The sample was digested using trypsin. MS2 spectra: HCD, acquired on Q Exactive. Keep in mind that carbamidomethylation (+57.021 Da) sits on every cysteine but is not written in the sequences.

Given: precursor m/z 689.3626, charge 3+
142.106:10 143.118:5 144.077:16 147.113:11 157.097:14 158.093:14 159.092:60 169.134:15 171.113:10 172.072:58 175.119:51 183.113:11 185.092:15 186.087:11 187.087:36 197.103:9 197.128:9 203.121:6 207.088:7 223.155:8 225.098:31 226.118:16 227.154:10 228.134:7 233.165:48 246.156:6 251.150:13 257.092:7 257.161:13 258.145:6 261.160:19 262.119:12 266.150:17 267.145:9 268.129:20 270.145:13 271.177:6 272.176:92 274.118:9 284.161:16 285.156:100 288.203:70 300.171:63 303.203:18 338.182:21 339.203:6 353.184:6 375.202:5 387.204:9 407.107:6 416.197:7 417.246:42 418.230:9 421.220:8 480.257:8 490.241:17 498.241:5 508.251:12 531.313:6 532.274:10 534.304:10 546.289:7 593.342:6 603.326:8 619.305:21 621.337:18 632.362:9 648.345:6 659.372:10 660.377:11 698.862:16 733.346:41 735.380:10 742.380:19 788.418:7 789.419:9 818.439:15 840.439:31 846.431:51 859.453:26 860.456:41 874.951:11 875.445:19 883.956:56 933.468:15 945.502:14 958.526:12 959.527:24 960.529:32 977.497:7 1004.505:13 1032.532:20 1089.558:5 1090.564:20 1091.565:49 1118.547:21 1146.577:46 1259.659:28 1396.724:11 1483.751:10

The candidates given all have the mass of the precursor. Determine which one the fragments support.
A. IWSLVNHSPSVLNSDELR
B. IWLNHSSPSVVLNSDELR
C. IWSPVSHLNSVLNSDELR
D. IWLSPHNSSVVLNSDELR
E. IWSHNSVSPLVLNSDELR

IWSPVSHLNSVLNSDELR, listed as C.

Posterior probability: 99%
Peak assignments: 157.097 (internal-SP-CO), 158.093 (y1-NH3), 159.092 (imm W), 169.134 (internal-PV-CO), 175.119 (y1), 185.092 (internal-SP), 197.103 (internal-SH-CO), 197.128 (internal-PV), 207.088 (internal-SH-H2O), 223.155 (internal-HL-CO), 225.098 (internal-SH), 228.134 (internal-LN), 251.150 (internal-HL), 266.150 (internal-SPV-H2O), 271.177 (y2-NH3), 272.176 (a2), 274.118 (internal-WS), 284.161 (internal-SPV), 288.203 (y2), 300.171 (b2), 338.182 (internal-SHL), 387.204 (b3), 417.246 (y3), 421.220 (internal-PVSH), 508.251 (y9-NH3^2+), 532.274 (y4), 534.304 (internal-PVSHL), 619.305 (y5), 648.345 (internal-PVSHLN), 698.862 (y12^2+), 733.346 (y6), 742.380 (y13^2+), 840.439 (y15^2+), 846.431 (y7), 874.951 (y16-H2O^2+), 875.445 (y16-NH3^2+), 883.956 (y16^2+), 945.502 (y8), 1032.532 (y9), 1146.577 (y10), 1259.659 (y11), 1396.724 (y12), 1483.751 (y13)